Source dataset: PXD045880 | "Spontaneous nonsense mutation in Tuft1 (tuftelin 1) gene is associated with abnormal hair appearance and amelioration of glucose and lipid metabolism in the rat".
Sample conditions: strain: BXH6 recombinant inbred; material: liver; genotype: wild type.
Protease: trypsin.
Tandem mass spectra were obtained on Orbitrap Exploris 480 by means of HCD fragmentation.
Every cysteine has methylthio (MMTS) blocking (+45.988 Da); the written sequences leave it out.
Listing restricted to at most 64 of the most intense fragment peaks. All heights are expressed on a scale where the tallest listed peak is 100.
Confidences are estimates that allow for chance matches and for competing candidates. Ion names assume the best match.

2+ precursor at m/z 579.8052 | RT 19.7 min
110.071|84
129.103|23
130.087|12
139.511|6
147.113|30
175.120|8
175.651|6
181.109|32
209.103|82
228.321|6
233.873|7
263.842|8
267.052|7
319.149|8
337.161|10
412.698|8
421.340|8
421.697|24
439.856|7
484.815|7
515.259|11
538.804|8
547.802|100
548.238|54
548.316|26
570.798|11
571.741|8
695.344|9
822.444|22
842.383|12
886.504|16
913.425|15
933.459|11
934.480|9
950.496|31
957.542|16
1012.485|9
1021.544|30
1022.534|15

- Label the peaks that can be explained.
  {"147.113": "y1", "822.444": "y8", "950.496": "y9", "1021.544": "y10", "209.103": "b2", "337.161": "b3", "695.344": "b7", "842.383": "b8", "421.697": "b8 2+", "913.425": "b9", "1012.485": "b10", "129.103": "y1-H2O", "130.087": "y1-NH3", "886.504": "y9-CH4SO", "933.459": "y9-NH3", "957.542": "y10-CH4SO", "319.149": "b3-H2O", "412.698": "b8-H2O 2+", "181.109": "a2", "547.802": "parent-CH4SO 2+", "570.798": "parent-H2O 2+", "110.071": "imm. H"}

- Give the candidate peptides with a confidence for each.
  1. HAQSGTIM(ox)AVK	99%